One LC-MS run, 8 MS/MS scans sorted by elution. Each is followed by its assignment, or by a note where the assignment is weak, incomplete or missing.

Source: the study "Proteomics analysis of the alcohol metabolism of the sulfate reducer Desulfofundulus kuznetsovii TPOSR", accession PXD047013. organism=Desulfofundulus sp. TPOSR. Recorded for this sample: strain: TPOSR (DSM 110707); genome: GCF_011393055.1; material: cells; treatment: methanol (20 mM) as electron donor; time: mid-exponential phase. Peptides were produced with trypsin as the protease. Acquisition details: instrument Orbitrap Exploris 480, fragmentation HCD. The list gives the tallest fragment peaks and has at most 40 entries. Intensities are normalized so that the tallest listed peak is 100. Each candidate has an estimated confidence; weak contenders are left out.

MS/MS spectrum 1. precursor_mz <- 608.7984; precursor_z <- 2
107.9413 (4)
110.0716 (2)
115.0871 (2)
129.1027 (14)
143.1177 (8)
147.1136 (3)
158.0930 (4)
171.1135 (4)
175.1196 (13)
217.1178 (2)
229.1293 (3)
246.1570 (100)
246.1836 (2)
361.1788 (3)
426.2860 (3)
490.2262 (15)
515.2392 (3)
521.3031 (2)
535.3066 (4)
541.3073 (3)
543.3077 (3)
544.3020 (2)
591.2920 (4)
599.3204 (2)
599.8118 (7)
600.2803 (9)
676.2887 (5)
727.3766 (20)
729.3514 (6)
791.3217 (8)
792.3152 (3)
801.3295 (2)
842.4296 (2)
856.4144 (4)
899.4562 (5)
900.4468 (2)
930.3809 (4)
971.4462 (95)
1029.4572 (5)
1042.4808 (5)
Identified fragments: 175.1196 y(1) +R, 246.1570 y(2) +A, 361.1788 y(3) +D, 490.2262 y(4) +E, 727.3766 b(6), 856.4144 b(7) +E, 971.4462 b(8) +D, 1042.4808 b(9) +A, 158.0930 y(1)-NH3, 229.1293 y(2)-NH3, 600.2803 precursor-NH3^2
Top candidate: EINIEQEDAR
Match probability: 75%
Other possibilities: something else [25%]

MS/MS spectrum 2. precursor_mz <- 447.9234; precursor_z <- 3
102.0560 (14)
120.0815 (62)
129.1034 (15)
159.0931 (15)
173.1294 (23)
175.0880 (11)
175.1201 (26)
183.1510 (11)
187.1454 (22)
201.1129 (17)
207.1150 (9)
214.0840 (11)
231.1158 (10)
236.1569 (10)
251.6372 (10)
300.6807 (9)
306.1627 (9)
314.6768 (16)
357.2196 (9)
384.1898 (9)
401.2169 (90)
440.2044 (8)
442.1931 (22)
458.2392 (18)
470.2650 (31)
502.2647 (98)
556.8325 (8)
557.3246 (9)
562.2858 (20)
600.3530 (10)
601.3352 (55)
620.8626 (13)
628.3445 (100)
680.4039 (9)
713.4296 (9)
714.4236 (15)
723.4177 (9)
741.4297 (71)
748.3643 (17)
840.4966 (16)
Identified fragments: 175.1201 y(1) +R, 401.2169 y(3) +PE, 201.1129 y(3)^2, 502.2647 y(4) +T, 251.6372 y(4)^2, 601.3352 y(5) +V, 714.4236 y(6) +I, 556.8325 y(9)^2 +RLE, 620.8626 y(10)^2 +Q, 628.3445 b(5), 314.6768 b(5)^2, 741.4297 b(6) +I, 840.4966 b(7) +V, 384.1898 y(3)-NH3, 470.2650 y(8)-NH3^2, 306.1627 b(5)-NH3^2, 723.4177 b(6)-H2O, 600.3530 a(5), 102.0560 imm(E)
Top candidate: TQRLEIVTPER
Match probability: 99%
Monoisotopic mass: 1340.7412 Da | Mass error: +5.3 ppm

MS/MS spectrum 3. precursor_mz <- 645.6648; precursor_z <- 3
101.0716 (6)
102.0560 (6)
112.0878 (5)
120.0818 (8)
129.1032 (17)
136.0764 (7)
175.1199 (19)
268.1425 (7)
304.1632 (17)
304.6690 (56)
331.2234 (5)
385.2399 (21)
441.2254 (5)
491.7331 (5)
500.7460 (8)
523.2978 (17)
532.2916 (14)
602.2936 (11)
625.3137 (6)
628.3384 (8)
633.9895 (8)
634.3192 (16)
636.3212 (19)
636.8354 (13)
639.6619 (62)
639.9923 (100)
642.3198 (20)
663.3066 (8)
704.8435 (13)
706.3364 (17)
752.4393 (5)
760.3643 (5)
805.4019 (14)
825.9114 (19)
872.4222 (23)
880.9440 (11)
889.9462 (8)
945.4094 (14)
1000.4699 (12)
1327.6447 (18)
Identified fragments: 175.1199 y(1) +R, 331.2234 y(2) +R, 304.6690 y(4)^2 +NY, 532.2916 y(8)^2, 704.8435 y(11)^2 +DTE, 825.9114 y(13)^2 +LE, 642.3198 b(5), 872.4222 b(7) +TE, 1000.4699 b(8) +Q, 500.7460 b(8)^2, 1327.6447 b(11) +LVD, 880.9440 b(14)^2 +NYR, 706.3364 y(5)-NH3, 805.4019 y(6)-NH3, 760.3643 y(12)-H2O^2, 268.1425 b(2)-NH3, 491.7331 b(8)-H2O^2, 101.0716 a(1), 639.6619 precursor-H2O^3, 639.9923 precursor-NH3^3, 102.0560 imm(E), 112.0878 imm(R-NH3), 136.0764 imm(Y)
Top candidate: QRLEDTEQLVDNYRR
Match probability: 99%
Monoisotopic mass: 1933.9606 Da | Mass error: +6.2 ppm

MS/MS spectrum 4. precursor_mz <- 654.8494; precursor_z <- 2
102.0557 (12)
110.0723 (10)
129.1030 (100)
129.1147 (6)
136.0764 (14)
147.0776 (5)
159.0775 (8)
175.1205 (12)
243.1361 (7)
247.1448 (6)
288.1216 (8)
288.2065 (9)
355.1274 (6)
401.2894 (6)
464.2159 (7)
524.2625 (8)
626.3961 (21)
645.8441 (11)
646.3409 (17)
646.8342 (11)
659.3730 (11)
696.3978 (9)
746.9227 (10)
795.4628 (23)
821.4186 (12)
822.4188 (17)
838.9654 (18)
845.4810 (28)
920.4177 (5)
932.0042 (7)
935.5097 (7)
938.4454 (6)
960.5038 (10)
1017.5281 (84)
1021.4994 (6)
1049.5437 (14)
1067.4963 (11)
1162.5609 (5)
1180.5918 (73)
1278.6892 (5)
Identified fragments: 175.1205 y(1) +R, 288.2065 y(2) +L, 401.2894 y(3) +I, 659.3730 y(5) +EE, 845.4810 y(7) +SV, 960.5038 y(8) +D, 1017.5281 y(9) +G, 1180.5918 y(10) +Y, 464.2159 b(4), 1021.4994 b(9), 645.8441 precursor-H2O^2, 646.3409 precursor-NH3^2, 243.1361 internal EI, 102.0557 imm(E), 129.1147 imm(R), 136.0764 imm(Y)
Top candidate: KYGDSVEEILR
Match probability: 99%
Monoisotopic mass: 1307.6721 Da | Mass error: +9.3 ppm

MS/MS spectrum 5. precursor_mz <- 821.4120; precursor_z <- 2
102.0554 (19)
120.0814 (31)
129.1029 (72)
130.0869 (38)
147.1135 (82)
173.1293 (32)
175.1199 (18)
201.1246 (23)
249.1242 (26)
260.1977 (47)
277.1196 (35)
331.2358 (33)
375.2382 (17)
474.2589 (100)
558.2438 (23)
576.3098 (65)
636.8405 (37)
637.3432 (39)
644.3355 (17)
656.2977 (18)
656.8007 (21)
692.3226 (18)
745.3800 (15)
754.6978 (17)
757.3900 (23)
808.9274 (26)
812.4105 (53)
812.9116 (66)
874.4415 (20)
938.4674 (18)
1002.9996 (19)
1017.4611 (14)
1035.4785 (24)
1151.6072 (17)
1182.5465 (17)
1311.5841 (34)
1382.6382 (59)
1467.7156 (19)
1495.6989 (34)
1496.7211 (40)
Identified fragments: 147.1135 y(1) +K, 260.1977 y(2) +L, 331.2358 y(3) +A, 1151.6072 y(10), 576.3098 y(10)^2, 277.1196 b(2) +EF, 1035.4785 b(9), 1182.5465 b(10) +F, 1311.5841 b(11) +E, 656.2977 b(11)^2, 1382.6382 b(12) +A, 1495.6989 b(13) +L, 129.1029 y(1)-H2O, 130.0869 y(1)-NH3, 1017.4611 b(9)-H2O, 102.0554 a(1), 249.1242 a(2), 1467.7156 a(13), 812.4105 precursor-H2O^2, 120.0814 imm(F), 656.8007 b(11)^2 isotope, 812.9116 precursor-H2O^2 isotope
Top candidate: EFVDTRTEGFEALK
Match probability: 99%
Monoisotopic mass: 1640.8046 Da | Mass error: +2.9 ppm

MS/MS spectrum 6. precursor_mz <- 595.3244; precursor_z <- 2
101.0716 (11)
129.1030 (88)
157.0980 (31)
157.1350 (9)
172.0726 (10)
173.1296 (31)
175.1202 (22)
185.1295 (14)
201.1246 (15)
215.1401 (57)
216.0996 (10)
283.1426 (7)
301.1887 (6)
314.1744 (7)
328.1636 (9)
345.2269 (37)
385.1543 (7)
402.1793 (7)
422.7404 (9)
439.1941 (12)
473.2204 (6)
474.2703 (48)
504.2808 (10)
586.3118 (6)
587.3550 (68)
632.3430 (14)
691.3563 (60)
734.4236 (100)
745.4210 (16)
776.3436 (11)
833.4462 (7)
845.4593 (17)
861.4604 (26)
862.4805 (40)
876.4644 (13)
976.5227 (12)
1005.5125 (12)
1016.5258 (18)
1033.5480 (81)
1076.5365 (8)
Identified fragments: 175.1202 y(1) +R, 345.2269 y(3) +GI, 474.2703 y(4) +E, 587.3550 y(5) +L, 734.4236 y(6) +F, 862.4805 y(7) +Q, 976.5227 y(8) +N, 1033.5480 y(9) +G, 157.0980 b(2) +GV, 328.1636 b(4) +GN, 845.4593 y(7)-NH3, 422.7404 y(7)-H2O^2, 1016.5258 y(9)-NH3, 439.1941 b(5)-NH3, 129.1030 a(2), 172.0726 internal GN, 101.0716 imm(Q)
Top candidate: GVGNQFLEGIR
Match probability: 99%
Monoisotopic mass: 1188.6251 Da | Mass error: +7.7 ppm

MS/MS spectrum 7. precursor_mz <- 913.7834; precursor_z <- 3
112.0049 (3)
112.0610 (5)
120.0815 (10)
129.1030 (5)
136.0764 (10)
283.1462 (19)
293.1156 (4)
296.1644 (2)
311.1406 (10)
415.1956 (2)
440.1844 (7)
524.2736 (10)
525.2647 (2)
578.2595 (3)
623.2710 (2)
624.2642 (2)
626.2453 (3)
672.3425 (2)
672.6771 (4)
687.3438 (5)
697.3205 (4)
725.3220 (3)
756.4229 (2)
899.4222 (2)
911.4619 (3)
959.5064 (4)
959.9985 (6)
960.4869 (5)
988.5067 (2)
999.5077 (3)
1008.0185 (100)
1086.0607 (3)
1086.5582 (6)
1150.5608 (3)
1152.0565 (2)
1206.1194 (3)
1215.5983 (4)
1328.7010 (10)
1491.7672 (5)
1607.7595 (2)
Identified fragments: 756.4229 y(6), 988.5067 y(8) +TM, 1328.7010 y(11) +PDK, 1491.7672 y(12) +Y, 1008.0185 y(17)^2, 1086.0607 y(19)^2 +GV, 1150.5608 y(20)^2 +E, 311.1406 b(2) +FY, 440.1844 b(3) +E, 626.2453 b(5) +EG, 725.3220 b(6) +V, 999.5077 y(17)-NH3^2, 283.1462 a(2), 697.3205 a(6), 293.1156 internal YE, 524.2736 internal PPSLE, 120.0815 imm(F), 136.0764 imm(Y), 1086.5582 y(19)^2 isotope
Top candidate: FYEEGVPPSLEYPDKTMPELLER
Match probability: 90%
Monoisotopic mass: 2738.3149 Da | Mass error: +4.9 ppm

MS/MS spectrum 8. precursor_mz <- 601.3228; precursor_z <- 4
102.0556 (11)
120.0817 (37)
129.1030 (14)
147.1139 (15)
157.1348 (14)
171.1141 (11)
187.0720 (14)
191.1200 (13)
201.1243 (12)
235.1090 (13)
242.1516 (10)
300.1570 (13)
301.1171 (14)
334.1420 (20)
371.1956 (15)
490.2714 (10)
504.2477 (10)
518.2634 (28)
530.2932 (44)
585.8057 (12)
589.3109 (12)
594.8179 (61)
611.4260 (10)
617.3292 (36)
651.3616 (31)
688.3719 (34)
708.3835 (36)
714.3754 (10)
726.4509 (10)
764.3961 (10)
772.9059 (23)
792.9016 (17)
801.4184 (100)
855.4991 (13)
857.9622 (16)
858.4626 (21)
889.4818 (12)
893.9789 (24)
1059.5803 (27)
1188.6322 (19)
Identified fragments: 147.1139 y(1) +K, 889.4818 y(8), 1059.5803 y(10) +GL, 530.2932 y(10)^2, 1188.6322 y(11) +E, 594.8179 y(11)^2, 651.3616 y(12)^2 +I, 708.3835 y(13)^2 +N, 772.9059 y(14)^2 +E, 801.4184 y(15)^2 +G, 857.9622 y(16)^2 +L, 334.1420 b(3) +FAD, 518.2634 b(5) +IA, 617.3292 b(6) +V, 688.3719 b(7) +A, 129.1030 y(1)-H2O, 764.3961 y(14)-NH3^2, 792.9016 y(15)-NH3^2, 191.1200 a(2), 490.2714 a(5), 171.1141 internal AV, 187.0720 internal AD, 201.1243 internal LS, 242.1516 internal AVA, 300.1570 internal ADI, 301.1171 internal GEN, 371.1956 internal ADIA, 102.0556 imm(E), 120.0817 imm(F), 858.4626 y(16)^2 isotope
Top candidate: FADIAVALGENIEGLSVREAAEK
Match probability: 99%
Monoisotopic mass: 2401.2489 Da | Mass error: +5.5 ppm